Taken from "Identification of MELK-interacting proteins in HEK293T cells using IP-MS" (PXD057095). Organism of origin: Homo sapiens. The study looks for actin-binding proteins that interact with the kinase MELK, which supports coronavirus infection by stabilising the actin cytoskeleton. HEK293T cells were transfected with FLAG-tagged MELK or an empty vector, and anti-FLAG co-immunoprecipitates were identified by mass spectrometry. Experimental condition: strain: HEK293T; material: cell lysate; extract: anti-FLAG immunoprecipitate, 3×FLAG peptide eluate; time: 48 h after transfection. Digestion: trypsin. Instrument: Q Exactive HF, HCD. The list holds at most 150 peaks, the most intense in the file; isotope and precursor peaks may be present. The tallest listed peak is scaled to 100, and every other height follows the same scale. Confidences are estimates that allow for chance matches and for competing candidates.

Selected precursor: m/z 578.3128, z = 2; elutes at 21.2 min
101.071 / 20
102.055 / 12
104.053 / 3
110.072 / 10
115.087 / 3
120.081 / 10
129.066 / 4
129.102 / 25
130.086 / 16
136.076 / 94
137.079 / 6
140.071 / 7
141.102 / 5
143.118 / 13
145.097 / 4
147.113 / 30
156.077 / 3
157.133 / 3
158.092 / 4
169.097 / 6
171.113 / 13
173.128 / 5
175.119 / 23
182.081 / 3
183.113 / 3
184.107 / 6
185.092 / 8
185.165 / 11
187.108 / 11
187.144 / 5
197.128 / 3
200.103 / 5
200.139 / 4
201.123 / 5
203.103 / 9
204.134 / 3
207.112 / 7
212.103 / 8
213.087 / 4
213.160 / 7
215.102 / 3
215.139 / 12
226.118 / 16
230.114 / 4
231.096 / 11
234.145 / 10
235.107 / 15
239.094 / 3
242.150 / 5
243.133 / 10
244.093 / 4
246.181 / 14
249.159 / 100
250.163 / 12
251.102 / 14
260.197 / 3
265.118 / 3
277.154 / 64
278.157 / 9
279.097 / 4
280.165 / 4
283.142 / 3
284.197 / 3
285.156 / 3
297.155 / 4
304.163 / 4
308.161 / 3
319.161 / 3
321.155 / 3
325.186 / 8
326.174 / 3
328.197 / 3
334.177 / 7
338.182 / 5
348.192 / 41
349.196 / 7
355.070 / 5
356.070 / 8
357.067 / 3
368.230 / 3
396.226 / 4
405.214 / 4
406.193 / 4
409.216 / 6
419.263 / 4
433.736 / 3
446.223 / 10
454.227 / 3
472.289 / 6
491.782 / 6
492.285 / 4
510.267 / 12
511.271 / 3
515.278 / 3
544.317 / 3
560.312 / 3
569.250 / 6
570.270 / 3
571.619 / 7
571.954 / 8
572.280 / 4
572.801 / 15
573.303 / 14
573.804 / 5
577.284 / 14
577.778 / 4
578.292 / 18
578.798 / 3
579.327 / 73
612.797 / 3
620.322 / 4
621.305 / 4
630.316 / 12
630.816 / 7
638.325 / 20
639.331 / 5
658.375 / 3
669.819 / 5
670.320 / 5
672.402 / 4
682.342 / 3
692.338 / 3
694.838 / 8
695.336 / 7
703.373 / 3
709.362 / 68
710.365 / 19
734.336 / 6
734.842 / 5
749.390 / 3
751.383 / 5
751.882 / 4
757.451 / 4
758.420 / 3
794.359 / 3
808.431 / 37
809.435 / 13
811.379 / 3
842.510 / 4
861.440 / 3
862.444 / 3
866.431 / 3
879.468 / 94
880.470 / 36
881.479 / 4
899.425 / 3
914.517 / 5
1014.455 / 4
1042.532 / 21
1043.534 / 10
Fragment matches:
175.119 → y1
338.182 → y2
409.216 → y3
510.267 → y4
638.325 → y5
709.362 → y6
808.431 → y7
879.468 → y8
1042.532 → y9
277.154 → b2
348.192 → b3
158.092 → y1-NH3
321.155 → y2-NH3
621.305 → y5-NH3
692.338 → y6-NH3
862.444 → y8-NH3
249.159 → a2
143.118 → internal AV-CO
171.113 → internal AV
200.103 → internal AQ
207.112 → internal YA-CO
212.103 → internal QT-H2O
230.114 → internal QT
235.107 → internal YA
242.150 → internal AVA
334.177 → internal YAV
405.214 → internal YAVA
101.071 → Q immonium
136.076 → Y immonium
137.079 → Y immonium 13C
250.163 → a2 13C
278.157 → b2 13C
349.196 → b3 13C
511.271 → y4 13C
639.331 → y5 13C
710.365 → y6 13C
809.435 → y7 13C
880.470 → y8 13C
881.479 → y8 13C2
1043.534 → y9 13C
Possible peptides:
1. IYAVAQTAYR (0.99)
Formula: C53H82N14O15 | Theoretical neutral mass: 1154.6084 Da | Mass error: +2.3 ppm | Intensity explained: 53% | Backbone bonds with an ion: 9 of 9 | Protein match: Unconventional myosin-XVIIIa (MYO18A, Q92614) | Position in protein: 474-483 | Organism: Homo sapiens | Precursor neutral mass: 1154.611 Da | Cleavage: one end was not made by the enzyme